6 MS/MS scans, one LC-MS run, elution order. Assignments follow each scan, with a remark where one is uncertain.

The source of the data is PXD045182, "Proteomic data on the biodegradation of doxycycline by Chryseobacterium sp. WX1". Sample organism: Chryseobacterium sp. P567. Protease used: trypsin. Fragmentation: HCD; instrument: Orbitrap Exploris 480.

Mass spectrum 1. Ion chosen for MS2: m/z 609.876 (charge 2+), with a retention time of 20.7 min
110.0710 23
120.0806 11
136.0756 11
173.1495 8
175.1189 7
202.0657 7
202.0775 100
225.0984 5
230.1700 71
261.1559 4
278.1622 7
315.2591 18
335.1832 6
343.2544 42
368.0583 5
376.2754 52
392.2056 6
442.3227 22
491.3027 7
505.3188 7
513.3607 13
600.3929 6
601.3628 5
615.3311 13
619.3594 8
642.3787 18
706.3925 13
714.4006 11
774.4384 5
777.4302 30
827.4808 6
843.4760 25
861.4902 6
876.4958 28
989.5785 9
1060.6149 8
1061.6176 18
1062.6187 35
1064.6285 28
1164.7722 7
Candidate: (tmt)-LVASQDK(tmt) 99%
Calculated monoisotopic mass: 1217.7385 Da
Observed mass: 1217.737 Da
Cleavage: one end was not made by the enzyme
Peak labels:
  376.2754 y1
  491.3027 y2
  619.3594 y3
  706.3925 y4
  777.4302 y5
  876.4958 y6
  343.2544 b1
  442.3227 b2
  513.3607 b3
  600.3929 b4
  843.4760 b6
  315.2591 a1
  601.3628 prec-NH3++
  230.1700 whole tag

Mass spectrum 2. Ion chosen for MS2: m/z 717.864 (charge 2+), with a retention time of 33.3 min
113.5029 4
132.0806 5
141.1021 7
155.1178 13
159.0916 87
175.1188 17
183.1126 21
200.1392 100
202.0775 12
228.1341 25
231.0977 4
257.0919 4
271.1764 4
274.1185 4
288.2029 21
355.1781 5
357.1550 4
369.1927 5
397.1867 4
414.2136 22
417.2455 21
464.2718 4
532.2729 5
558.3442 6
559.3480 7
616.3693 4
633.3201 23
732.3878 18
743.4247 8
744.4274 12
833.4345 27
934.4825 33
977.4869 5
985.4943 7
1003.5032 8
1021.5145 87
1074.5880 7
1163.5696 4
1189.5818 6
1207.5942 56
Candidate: NLWSTTVTDELR 99%
Calculated monoisotopic mass: 1433.7151 Da
Observed mass: 1433.713 Da
Peak labels:
  175.1188 y1
  288.2029 y2
  417.2455 y3
  532.2729 y4
  633.3201 y5
  732.3878 y6
  833.4345 y7
  934.4825 y8
  1021.5145 y9
  1207.5942 y10
  228.1341 b2
  414.2136 b3
  271.1764 y2-NH3
  1003.5032 y9-H2O
  1189.5818 y10-H2O
  397.1867 b3-NH3
  200.1392 a2
  274.1185 WS internal
  159.0916 immonium W

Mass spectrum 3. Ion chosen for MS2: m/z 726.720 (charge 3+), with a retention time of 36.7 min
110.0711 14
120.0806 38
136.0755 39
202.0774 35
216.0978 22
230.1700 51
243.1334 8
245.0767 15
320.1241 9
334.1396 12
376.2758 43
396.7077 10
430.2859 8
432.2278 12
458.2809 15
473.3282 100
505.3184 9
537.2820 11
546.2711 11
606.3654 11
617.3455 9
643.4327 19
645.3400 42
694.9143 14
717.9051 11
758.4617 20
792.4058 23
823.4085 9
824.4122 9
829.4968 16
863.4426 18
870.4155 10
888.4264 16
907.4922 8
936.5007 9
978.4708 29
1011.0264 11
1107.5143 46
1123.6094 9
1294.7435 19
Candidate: (tmt)-SDNVFADEIEAN(deam)GIPK(tmt) 90%
Calculated monoisotopic mass: 2177.1258 Da
Observed mass: 2177.138 Da
Peak labels:
  376.2758 y1
  473.3282 y2
  643.4327 y4
  758.4617 y5
  829.4968 y6
  432.2278 b2
  546.2711 b3
  645.3400 b4
  792.4058 b5
  863.4426 b6
  978.4708 b7
  1107.5143 b8
  617.3455 a4
  243.1334 EI internal
  245.0767 DE internal
  334.1396 FAD internal
  120.0806 immonium F
  230.1700 whole tag

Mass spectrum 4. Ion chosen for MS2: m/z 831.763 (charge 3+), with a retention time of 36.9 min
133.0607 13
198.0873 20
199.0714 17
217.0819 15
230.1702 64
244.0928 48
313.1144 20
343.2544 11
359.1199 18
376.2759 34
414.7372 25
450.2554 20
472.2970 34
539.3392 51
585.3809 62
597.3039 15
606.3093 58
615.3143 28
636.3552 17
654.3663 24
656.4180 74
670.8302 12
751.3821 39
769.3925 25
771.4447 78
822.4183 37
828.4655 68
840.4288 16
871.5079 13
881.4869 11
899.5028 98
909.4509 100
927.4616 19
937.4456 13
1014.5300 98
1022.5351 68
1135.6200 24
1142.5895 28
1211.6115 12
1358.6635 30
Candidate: no confident match
Observed mass: 2492.267 Da

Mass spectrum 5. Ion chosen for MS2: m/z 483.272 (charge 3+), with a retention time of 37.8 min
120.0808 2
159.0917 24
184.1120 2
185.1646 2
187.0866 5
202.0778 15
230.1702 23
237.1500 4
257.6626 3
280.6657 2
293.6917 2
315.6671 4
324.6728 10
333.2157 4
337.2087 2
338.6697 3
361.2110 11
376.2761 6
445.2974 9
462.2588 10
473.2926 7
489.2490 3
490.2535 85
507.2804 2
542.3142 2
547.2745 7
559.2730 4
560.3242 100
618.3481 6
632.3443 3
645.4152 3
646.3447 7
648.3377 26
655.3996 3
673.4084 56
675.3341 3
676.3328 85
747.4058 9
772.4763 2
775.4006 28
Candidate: (tmt)-MEWVLDS(-h2o)K(tmt) 80%; (tmt)-MEWVLD(-h2o)SK(tmt) 10%
The doubt is over which residue is modified.
Observed mass: 1446.794 Da
Peak labels (first sequence):
  376.2761 y1
  445.2974 y2
  560.3242 y3
  280.6657 y3++
  673.4084 y4
  337.2087 y4++
  772.4763 y5
  361.2110 b1
  490.2535 b2
  676.3328 b3
  775.4006 b4
  542.3142 y3-H2O
  655.3996 y4-H2O
  333.2157 a1
  462.2588 a2
  648.3377 a3
  747.4058 a4
  159.0917 immonium W
  230.1702 whole tag

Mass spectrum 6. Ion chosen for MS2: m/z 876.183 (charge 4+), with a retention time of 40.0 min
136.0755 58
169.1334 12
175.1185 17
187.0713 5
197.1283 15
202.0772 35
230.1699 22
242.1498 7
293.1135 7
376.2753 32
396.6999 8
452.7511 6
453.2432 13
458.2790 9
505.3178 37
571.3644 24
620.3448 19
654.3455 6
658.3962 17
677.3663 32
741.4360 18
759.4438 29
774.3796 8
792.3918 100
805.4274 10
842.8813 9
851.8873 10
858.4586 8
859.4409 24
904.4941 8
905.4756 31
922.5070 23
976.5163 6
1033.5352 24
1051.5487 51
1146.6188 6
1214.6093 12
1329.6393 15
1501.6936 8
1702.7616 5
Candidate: (tmt)-DLLSTYEYDGDNSPVIQ(deam)GSALGALN(deam)GDEK(tmt) 75%; (tmt)-DLLSTYEYDGDNSPVIQGSALGALN(deam)GDEK(tmt) via the M+1 peak 5%; (tmt)-DLLSTYEYDGDN(deam)SPVIQGSALGALN(deam)GDEK(tmt) 5%
Observed mass: 3500.703 Da
Peak labels (first sequence):
  376.2753 y1
  505.3178 y2
  620.3448 y3
  677.3663 y4
  792.3918 y5
  396.6999 y5++
  905.4756 y6
  453.2432 y6++
  976.5163 y7
  1033.5352 y8
  1146.6188 y9
  458.2790 b2
  571.3644 b3
  658.3962 b4
  759.4438 b5
  922.5070 b6
  1051.5487 b7
  1214.6093 b8
  1329.6393 b9
  1501.6936 b11
  1702.7616 b13
  774.3796 y5-H2O
  741.4360 b5-H2O
  904.4941 b6-H2O
  169.1334 PV-CO internal
  187.0713 Q(deam)G internal
  197.1283 PV internal
  242.1498 ALG internal
  293.1135 YE internal
  136.0755 immonium Y
  230.1699 whole tag